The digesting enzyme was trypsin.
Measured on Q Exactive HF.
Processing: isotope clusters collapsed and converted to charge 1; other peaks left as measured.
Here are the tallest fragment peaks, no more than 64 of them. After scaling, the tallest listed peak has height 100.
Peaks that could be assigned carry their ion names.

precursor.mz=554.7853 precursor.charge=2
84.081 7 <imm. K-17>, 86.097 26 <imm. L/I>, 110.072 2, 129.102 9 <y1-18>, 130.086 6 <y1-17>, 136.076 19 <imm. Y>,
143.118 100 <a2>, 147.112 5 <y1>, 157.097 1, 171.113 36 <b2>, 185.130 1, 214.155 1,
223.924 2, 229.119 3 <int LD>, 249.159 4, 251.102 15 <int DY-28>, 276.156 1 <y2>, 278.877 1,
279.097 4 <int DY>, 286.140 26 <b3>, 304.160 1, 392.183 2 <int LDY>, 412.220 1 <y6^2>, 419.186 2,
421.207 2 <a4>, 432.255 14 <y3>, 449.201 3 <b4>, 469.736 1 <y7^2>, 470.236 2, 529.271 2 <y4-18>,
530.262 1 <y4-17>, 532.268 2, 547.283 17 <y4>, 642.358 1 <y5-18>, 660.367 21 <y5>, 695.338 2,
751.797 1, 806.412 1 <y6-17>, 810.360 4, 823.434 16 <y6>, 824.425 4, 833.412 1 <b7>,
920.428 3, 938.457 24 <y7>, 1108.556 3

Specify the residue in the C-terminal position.
Lysine, K.

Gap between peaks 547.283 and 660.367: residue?
The match is leucine or isoleucine (L/I): gap 113.084, residue mass 113.084.

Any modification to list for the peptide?
No.

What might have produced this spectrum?
GLDYIDREK - high, 99%

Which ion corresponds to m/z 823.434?
Peak at m/z 823.434, assigned y6: the last 6 residues (YIDREK), charge 1+.

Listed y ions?
y1, y2, y3, y4, y5, y6 and y7.

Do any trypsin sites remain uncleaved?
Cleavage was missed after R7, for a total of 1.